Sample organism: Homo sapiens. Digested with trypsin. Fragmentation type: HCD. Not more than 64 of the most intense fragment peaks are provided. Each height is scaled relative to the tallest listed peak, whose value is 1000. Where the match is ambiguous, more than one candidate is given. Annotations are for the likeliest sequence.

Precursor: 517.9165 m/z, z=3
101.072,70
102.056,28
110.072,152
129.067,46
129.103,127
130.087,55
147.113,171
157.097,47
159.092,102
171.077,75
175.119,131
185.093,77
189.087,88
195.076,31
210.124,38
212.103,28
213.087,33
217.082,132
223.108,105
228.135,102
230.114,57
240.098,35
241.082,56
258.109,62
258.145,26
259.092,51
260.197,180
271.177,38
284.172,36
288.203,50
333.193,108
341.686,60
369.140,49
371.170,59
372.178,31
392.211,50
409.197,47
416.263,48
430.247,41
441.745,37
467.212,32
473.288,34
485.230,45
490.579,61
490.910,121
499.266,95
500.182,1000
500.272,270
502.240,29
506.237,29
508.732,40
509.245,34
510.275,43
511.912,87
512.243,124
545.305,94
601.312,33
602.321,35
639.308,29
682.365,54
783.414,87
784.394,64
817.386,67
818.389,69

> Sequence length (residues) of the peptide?
12 residues.

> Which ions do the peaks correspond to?
- y1+ +R, 175.119
- y2+ +I, 288.203
- y3+ +Q, 416.263
- y4+ +E, 545.305
- y5+ +H, 682.365
- y5++, 341.686
- y6+ +T, 783.414
- y6++, 392.211
- y7++ +V, 441.745
- y8++ +H, 510.275
- b2+ +QE, 258.109
- y2-NH3+, 271.177
- y10-NH3++, 639.308
- b2-H2O+, 240.098
- b2-NH3+, 241.082
- b3-NH3+, 369.140
- a1+, 101.072
- a2+, 230.114
- prec-H2O+++, 511.912
- prec-NH3+++, 512.243
- Imm-E, 102.056
- Imm-H, 110.072

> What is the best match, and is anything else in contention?
* QEQM[Oxidation]HVTHEQIR [0.99]

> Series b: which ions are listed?
b2.

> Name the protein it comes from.
Titin (TTN, Q8WZ42), residues 503 to 514.